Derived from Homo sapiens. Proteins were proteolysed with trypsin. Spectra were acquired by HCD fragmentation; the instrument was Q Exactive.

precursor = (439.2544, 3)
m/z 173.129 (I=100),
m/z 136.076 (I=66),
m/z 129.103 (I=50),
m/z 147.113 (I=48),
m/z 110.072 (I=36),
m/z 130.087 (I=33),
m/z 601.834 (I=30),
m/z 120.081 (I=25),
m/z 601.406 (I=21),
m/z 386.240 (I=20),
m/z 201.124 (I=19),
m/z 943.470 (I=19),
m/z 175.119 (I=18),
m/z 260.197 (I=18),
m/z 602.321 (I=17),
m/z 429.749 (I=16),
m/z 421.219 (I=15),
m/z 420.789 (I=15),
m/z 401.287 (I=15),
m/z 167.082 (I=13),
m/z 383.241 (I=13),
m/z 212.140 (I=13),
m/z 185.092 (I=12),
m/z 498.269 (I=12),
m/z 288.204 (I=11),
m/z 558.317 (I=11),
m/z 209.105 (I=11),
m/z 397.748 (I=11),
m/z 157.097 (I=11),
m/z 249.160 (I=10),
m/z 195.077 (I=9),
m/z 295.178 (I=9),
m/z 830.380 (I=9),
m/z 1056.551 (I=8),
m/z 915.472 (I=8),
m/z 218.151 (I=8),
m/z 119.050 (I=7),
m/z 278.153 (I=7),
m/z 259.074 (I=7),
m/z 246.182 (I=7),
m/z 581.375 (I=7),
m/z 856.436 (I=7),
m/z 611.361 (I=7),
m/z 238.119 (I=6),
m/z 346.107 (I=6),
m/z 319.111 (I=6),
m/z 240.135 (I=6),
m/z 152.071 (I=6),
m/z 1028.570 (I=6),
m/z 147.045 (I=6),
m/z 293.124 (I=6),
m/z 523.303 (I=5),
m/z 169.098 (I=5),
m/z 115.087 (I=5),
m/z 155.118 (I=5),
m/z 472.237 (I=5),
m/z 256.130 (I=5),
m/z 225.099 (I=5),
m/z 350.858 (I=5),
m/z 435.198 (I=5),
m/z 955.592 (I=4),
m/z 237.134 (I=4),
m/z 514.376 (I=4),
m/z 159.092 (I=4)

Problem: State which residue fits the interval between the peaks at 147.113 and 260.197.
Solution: The observed gap, 113.084, agrees with the residue mass of leucine or isoleucine (L/I), 113.084.

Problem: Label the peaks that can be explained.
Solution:
147.113 → y1
260.197 → y2
420.789 → y7²⁺
955.592 → y8
558.317 → y9²⁺
601.834 → y10²⁺
201.124 → b2
830.380 → b7
943.470 → b8
472.237 → b8²⁺
1056.551 → b9
129.103 → y1-H2O
130.087 → y1-NH3
173.129 → a2
915.472 → a8

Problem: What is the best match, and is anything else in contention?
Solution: LSC[Carbamidomethyl]DTRPLILK
Reliability: 99%
Other possibilities: n/a